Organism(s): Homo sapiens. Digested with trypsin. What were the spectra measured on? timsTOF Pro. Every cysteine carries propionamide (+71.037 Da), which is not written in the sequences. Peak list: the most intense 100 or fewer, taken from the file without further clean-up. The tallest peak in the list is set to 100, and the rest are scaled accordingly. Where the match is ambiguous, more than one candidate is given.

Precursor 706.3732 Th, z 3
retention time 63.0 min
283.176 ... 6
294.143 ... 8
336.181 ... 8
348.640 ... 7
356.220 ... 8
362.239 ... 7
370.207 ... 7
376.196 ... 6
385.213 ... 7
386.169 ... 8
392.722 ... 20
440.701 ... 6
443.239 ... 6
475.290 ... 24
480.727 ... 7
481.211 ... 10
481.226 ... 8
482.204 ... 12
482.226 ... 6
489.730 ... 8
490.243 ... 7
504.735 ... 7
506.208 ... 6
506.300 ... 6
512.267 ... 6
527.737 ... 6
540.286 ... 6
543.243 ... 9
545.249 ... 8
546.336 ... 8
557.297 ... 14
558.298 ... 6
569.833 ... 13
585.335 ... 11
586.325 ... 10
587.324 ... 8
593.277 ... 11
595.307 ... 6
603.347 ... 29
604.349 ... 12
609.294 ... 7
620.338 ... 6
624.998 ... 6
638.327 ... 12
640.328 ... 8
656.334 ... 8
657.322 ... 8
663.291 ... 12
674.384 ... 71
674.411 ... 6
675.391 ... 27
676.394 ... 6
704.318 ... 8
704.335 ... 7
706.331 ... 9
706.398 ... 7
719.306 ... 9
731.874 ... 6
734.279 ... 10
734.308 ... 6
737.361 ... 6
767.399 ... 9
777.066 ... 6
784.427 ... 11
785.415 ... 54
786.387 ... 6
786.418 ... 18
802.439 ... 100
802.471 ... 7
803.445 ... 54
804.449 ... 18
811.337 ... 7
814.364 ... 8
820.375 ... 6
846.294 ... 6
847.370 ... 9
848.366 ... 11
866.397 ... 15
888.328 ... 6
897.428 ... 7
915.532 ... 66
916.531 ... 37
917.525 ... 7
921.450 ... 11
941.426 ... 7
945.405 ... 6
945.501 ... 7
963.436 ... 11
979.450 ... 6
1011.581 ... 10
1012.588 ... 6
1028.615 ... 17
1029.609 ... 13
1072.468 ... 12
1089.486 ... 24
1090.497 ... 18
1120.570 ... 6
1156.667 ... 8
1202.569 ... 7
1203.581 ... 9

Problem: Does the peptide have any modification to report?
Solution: Yes, it carries oxidation on M6.

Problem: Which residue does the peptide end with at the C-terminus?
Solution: Lysine (K)

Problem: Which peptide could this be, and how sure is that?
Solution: LELNSM[+15.9949]QEQLIQAQNTLK [99%]

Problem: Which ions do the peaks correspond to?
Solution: y4 = 475.290; y5 = 603.347; y6 = 674.384; y7 = 802.439; y8 = 915.532; y9 = 1028.615; y10 = 1156.667; b3 = 356.220; b5 = 557.297; b6 = 704.335; b9 = 1089.486; b10 = 1202.569; y5-H2O = 585.335; y5-NH3 = 586.325; y7-H2O = 784.427; y7-NH3 = 785.415; y7-H2O++ = 392.722; y9-NH3 = 1011.581; y9-NH3++ = 506.300; y10-H2O++ = 569.833; b6-CH4SO = 640.328; b7-H2O = 814.364; b8-CH4SO = 897.428; b9-NH3 = 1072.468; int QEQ = 386.169; b5 isotope = 558.298; y5 isotope = 604.349; y6 isotope = 675.391; y6 2nd isotope = 676.394; y7-NH3 isotope = 786.418; y7 isotope = 803.445; y7 2nd isotope = 804.449; y8 isotope = 916.531; y9-NH3 isotope = 1012.588; y9 isotope = 1029.609; b9 isotope = 1090.497; b10 isotope = 1203.581

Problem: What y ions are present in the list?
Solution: y4, y5, y6, y7, y8, y9 and y10.